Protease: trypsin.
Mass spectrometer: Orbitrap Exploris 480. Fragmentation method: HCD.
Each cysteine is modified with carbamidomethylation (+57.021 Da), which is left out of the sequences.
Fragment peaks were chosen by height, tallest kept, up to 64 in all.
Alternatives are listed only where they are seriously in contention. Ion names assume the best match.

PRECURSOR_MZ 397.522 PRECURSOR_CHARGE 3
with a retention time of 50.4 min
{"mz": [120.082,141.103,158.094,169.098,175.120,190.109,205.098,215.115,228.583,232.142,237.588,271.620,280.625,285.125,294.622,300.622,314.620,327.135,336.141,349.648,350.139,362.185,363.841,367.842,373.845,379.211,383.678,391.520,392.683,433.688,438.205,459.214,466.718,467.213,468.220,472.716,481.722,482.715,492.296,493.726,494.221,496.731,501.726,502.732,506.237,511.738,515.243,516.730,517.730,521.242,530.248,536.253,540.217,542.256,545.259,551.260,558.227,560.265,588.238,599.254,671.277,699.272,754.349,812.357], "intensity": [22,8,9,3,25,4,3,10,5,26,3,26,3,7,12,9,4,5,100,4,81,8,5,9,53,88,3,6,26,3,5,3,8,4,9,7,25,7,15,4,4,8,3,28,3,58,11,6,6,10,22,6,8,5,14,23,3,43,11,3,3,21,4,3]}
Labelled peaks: 175.120: y1 +R, 232.142: y2 +G, 379.211: y3 +F, 190.109: y3²⁺, 492.296: y4 +I, 468.220: y7²⁺ +YIE[Cation:Ca], 511.738: y8²⁺ +S, 560.265: y9²⁺ +P, 373.845: y9³⁺, 169.098: b2 +AP, 699.272: b6, 812.357: b7 +I, 158.094: y1-NH3, 215.115: y2-NH3, 362.185: y3-NH3, 459.214: y7-H2O²⁺, 502.732: y8-H2O²⁺, 551.260: y9-H2O²⁺, 141.103: a2, 671.277: a6, 391.520: parent-H2O³⁺, 205.098: int. FG, 120.082: Imm-F
Proposed peptide: APSYIEIFGR plus a calcium ion in place of two protons (+37.947 Da), site not determined (probable, 90%)
Precursor neutral mass: 1189.544 Da